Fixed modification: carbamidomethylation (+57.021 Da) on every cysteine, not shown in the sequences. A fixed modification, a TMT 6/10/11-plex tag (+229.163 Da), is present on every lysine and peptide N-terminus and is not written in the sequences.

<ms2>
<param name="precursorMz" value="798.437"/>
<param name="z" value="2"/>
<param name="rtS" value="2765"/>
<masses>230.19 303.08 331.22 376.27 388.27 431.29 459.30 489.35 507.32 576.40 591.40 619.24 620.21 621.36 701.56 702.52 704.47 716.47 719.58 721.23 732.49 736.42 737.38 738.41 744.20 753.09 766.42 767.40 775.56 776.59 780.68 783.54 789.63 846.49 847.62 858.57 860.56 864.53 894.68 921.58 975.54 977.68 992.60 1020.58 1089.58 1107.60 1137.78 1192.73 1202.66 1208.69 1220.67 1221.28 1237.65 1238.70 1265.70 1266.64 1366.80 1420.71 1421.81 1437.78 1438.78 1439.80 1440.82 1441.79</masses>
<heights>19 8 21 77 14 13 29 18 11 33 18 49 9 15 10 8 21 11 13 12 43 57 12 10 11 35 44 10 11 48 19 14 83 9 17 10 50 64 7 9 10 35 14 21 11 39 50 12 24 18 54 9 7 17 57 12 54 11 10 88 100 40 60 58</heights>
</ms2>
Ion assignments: 376.27 y1 | 576.40 y3 | 736.42 y4 | 864.53 y5 | 977.68 y6 | 1137.78 y7 | 1208.69 y8 | 1265.70 y9 | 331.22 b1 | 388.27 b2 | 459.30 b3 | 619.24 b4 | 732.49 b5 | 860.56 b6 | 1020.58 b7 | 1107.60 b8 | 1220.67 b9 | 846.49 y5-H2O | 1089.58 b8-H2O | 1202.66 b9-H2O | 303.08 a1 | 431.29 a3 | 591.40 a4 | 704.47 a5 | 489.35 y2 or y6²⁺ | 789.63 p-H2O²⁺ | 620.21 b4 iso1 | 737.38 y4 iso1 | 1266.64 y9 iso1
First choice: TGACIQCSIK
Probability: 0.99
Alternatives: none found
Modified residues: only the fixed ones | Calculated monoisotopic mass: 1594.8577 Da | Backbone bonds with an ion: 9 of 9 | From protein: Protein Jade-3 (JADE3, Q92613) | Precursor neutral mass: 1594.859 Da

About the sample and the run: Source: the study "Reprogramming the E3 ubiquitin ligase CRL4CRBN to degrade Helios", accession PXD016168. Taxonomy: Homo sapiens. The sample: run type: fraction series; strain: Jurkat; material: cells; health: T-cell acute lymphoblastic leukemia cell line; time: 4 hours; tmt channels: vehicle (DMSO) x3, ALV1 1 µM, ALV2 1 µM; fraction: 11. The peptides result from digestion with trypsin. Fragment spectra were generated by CID and measured on Orbitrap Fusion Lumos. Expect fragment mass errors of up to 0.5 m/z.